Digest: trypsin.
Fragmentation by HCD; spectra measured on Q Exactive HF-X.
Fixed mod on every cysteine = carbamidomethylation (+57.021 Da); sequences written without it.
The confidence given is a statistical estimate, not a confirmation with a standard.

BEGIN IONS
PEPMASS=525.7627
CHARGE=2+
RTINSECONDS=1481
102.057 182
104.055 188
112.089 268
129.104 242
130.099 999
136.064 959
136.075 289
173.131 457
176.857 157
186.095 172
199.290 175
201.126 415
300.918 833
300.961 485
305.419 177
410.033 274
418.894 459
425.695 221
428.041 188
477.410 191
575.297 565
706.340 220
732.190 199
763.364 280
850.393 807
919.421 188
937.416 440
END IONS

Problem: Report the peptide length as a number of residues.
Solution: The peptide has 10 residues.

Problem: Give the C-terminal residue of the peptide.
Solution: Arginine [R].

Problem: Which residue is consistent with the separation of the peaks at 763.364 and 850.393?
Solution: The residue mass of serine (S) is 87.032, which matches the gap of 87.029.

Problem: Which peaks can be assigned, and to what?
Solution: y5 575.297, y6 706.340, y7 763.364, y8 850.393, b2 201.126, y9-H2O 919.421, a2 173.131, immonium M 104.055, immonium R-NH3 112.089

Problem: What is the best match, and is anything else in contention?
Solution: LSSGMNQTGR 99%

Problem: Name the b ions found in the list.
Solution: b2.